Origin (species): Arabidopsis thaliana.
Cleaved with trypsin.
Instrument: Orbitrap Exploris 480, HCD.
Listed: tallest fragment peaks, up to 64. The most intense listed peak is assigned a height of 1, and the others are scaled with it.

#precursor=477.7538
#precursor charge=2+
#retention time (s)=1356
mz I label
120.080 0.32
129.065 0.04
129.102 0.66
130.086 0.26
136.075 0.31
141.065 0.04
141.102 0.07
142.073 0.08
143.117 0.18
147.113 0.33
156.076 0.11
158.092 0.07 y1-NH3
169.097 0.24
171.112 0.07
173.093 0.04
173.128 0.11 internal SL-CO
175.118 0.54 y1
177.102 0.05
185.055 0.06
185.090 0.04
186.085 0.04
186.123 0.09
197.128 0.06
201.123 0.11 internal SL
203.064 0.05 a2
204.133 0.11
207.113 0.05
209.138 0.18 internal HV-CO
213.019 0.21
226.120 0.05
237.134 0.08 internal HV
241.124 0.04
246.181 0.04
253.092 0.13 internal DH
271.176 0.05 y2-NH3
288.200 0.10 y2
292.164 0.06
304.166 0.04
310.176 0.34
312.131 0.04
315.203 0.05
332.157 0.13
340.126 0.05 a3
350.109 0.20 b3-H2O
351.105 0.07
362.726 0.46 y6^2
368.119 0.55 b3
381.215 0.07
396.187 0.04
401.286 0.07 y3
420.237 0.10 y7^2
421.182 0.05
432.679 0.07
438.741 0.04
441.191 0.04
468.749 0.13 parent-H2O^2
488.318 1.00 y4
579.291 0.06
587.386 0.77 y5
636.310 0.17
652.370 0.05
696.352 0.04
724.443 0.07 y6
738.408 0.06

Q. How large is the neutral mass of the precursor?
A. 953.493 Da = 2 × (m/z − 1.00728).

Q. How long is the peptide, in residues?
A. 8 residues long.

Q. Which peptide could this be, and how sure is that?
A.
  DDHVSLIR (confidence 0.99)

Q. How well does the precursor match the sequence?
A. The error is 0.0 ppm, given a calculated m/z of 477.7538.

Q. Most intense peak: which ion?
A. At m/z 488.318: y4, corresponding to the last 4 residues (SLIR), charge 1+.